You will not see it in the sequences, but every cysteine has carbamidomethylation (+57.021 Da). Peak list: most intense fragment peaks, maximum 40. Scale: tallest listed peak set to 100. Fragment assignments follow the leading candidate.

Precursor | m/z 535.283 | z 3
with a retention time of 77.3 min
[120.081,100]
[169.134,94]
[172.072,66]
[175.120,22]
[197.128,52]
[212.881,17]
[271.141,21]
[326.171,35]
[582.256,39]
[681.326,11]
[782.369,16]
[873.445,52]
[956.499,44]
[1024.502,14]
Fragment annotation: 175.120 is y1 +R, 582.256 is y4 +YED, 681.326 is y5 +V, 782.369 is y6 +T, 1024.502 is y8 +EI, 172.072 is b2 +GN, 271.141 is b3 +V, 326.171 is internal PVE
Best candidate: GNVIPVEITVYEDR 0.99
Modifications: none
Formula: C71H114N18O24
Share of listed intensity explained: 38%
Bond coverage: 7 of 13

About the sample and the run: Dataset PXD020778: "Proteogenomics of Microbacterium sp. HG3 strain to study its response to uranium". Species of origin: Microbacterium sp. Conditions of this sample: strain: HG3. Protein digestion was performed with trypsin. Acquisition was done on Q Exactive HF.